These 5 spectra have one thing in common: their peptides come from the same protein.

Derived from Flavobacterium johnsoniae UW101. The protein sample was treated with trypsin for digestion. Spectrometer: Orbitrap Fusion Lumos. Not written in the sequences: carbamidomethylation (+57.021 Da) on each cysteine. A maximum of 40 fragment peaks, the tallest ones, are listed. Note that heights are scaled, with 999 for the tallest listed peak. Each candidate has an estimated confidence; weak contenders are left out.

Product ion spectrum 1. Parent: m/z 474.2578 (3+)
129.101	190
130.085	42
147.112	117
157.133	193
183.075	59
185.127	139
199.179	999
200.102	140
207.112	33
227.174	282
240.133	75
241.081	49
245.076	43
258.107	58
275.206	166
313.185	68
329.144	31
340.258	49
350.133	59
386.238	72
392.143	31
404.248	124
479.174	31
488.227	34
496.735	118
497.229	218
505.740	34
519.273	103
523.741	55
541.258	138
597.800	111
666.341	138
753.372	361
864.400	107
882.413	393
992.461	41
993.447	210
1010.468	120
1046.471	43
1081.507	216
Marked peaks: 129.101 is y1-H2O+ | 130.085 is y1-NH3+ | 147.112 is y1+ | 157.133 is int(LA-CO) | 185.127 is int(LA) | 199.179 is a2+ | 200.102 is int(AQ) | 227.174 is b2+ | 245.076 is int(DE) | 258.107 is int(QE) | 275.206 is y2+ | 313.185 is int(LAQ) | 329.144 is int(AQE) | 340.258 is b3+ | 350.133 is int(SFD) | 386.238 is y3-H2O+ | 392.143 is int(FDE) | 404.248 is y3+ | 479.174 is int(ESFD) | 496.735 is y8-H2O++ | 497.229 is y8-NH3++ | 505.740 is y8++ | 519.273 is y4+ | 541.258 is y9++ | 597.800 is y10++ | 666.341 is y5+ | 753.372 is y6+ | 864.400 is y7-H2O+ | 882.413 is y7+ | 992.461 is y8-H2O+ | 993.447 is y8-NH3+ | 1010.468 is y8+ | 1081.507 is y9+
Possible sequences:
* LILAQESFDEKK	0.99

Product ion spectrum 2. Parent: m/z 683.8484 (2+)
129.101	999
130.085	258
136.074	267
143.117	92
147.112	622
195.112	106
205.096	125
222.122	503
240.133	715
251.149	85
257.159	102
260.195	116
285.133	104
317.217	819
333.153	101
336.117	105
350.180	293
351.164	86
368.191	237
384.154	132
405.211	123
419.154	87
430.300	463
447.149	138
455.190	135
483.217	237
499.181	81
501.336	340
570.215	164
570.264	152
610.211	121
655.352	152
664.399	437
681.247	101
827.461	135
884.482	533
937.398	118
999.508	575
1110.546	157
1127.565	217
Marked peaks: 129.101 is y1-H2O+ | 130.085 is y1-NH3+ | 136.074 is immonium Y | 147.112 is y1+ | 222.122 is b2-H2O+ | 240.133 is b2+ | 257.159 is int(KQ) | 260.195 is y2+ | 317.217 is y3+ | 336.117 is int(DGY) | 350.180 is b3-H2O+ | 351.164 is b3-NH3+ | 368.191 is b3+ | 384.154 is int(GYY) | 405.211 is int(YAIG) | 430.300 is y4+ | 455.190 is int(GYYA) | 483.217 is b4+ | 499.181 is int(DGYY) | 501.336 is y5+ | 664.399 is y6+ | 827.461 is y7+ | 884.482 is y8+ | 937.398 is b8+ | 999.508 is y9+ | 1110.546 is y10-NH3+ | 1127.565 is y10+
Possible sequences:
* [-17.0265]-QKQDGYYAIGIK	0.99

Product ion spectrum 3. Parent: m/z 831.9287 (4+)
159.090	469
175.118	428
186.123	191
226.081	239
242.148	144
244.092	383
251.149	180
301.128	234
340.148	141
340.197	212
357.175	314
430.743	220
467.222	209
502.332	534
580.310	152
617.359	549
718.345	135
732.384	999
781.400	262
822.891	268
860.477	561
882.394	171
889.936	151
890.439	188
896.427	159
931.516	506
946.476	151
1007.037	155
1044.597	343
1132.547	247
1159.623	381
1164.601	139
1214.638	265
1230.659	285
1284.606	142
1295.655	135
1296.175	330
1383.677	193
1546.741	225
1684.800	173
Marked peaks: 159.090 is immonium W | 175.118 is y1+ | 186.123 is y3-H2O++ | 226.081 is b2-H2O+ | 242.148 is int(IQ) | 244.092 is b2+ | 251.149 is int(IH) | 301.128 is int(HY) | 340.148 is b3-NH3+ | 357.175 is b3+ | 430.743 is y7++ | 467.222 is b4-H2O+ | 502.332 is y4+ | 580.310 is y10++ | 617.359 is y5+ | 718.345 is b6-NH3+ | 732.384 is y6+ | 860.477 is y7+ | 889.936 is b15-NH3++ | 890.439 is b15-NH3++ M+1 | 931.516 is y8+ | 946.476 is b16-NH3++ | 1007.037 is y17++ | 1044.597 is y9+ | 1132.547 is b19-NH3++ | 1159.623 is y10+ | 1164.601 is y20++ | 1230.659 is y11+
Possible sequences:
* QDIQIHYVSLDRTPELWADLAKDDITLR	0.99

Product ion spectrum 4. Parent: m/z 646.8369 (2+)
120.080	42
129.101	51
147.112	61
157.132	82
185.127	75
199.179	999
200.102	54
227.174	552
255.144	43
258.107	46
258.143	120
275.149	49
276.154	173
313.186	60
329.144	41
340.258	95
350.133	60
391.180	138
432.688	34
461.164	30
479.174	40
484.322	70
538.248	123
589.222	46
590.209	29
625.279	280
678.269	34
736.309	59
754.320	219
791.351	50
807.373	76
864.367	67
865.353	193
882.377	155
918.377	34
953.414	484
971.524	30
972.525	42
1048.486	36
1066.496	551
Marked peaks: 120.080 is immonium F | 129.101 is y1-H2O+ | 147.112 is y1+ | 157.132 is int(LA-CO) | 185.127 is int(LA) | 199.179 is a2+ | 200.102 is int(AQ) | 227.174 is b2+ | 258.107 is int(QE) | 258.143 is y2-H2O+ | 276.154 is y2+ | 313.186 is int(LAQ) | 329.144 is int(AQE) | 340.258 is b3+ | 350.133 is int(SFD) | 391.180 is y3+ | 432.688 is y7-H2O++ | 479.174 is int(ESFD) | 538.248 is y4+ | 625.279 is y5+ | 736.309 is y6-H2O+ | 754.320 is y6+ | 864.367 is y7-H2O+ | 865.353 is y7-NH3+ | 882.377 is y7+ | 953.414 is y8+ | 1048.486 is y9-H2O+ | 1066.496 is y9+
Possible sequences:
* LILAQESFDEK	0.99

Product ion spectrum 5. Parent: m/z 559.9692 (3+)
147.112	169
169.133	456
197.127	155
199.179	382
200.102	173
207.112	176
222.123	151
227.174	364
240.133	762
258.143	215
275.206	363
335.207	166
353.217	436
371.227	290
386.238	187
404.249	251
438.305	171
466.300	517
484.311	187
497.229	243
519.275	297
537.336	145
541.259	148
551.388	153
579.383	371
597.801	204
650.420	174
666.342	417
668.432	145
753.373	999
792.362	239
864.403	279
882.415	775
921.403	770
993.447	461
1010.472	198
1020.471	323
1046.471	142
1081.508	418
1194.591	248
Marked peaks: 147.112 is y1+ | 199.179 is int(LI-CO) | 200.102 is int(AQ) | 227.174 is int(LI) | 240.133 is b2-H2O+ | 258.143 is b2+ | 275.206 is y2+ | 353.217 is b3-H2O+ | 371.227 is b3+ | 386.238 is y3-H2O+ | 404.249 is y3+ | 466.300 is b4-H2O+ | 484.311 is b4+ | 497.229 is y8-NH3++ | 519.275 is y4+ | 541.259 is y9++ | 579.383 is b5-H2O+ | 597.801 is y10++ | 650.420 is b6-H2O+ | 666.342 is y5+ | 668.432 is b6+ | 753.373 is y6+ | 864.403 is y7-H2O+ | 882.415 is y7+ | 993.447 is y8-NH3+ | 1010.472 is y8+ | 1081.508 is y9+ | 1194.591 is y10+
Possible sequences:
* EKLILAQESFDEKK	0.99

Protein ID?
Sulfite reductase (Ferredoxin) (Fjoh_1504, A5FJT6).

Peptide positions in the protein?
QDIQIHYVSLDRTPELWADLAKDDITLR (92-119), QKQDGYYAIGIK (321-332), EKLILAQESFDEKK (588-601), LILAQESFDEK (590-600), LILAQESFDEKK (590-601).

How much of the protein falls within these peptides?
54 out of 696 residues (8%).